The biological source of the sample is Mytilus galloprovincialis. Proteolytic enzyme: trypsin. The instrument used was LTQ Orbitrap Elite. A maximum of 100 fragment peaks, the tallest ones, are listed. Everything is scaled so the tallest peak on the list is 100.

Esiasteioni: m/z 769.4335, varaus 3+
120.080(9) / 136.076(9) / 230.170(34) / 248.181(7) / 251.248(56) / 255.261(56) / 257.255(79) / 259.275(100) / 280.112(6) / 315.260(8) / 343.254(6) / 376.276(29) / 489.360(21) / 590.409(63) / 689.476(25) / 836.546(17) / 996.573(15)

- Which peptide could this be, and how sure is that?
  1. (+229.16)-IK(+229.16)GEC(+57.02)TYC(+57.02)FVTLK(+229.16), secure, 99%

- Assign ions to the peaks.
  120.080 [Imm-F]; 136.076 [Imm-Y]; 230.170 [intact tag]; 315.260 [a1+]; 343.254 [b1+]; 376.276 [y1+]; 489.360 [y2+]; 590.409 [y3+]; 689.476 [y4+]; 836.546 [y5+]; 996.573 [y6+]

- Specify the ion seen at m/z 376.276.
  The signal at m/z 376.276 corresponds to y1+, namely the last residue (K), charge 1+.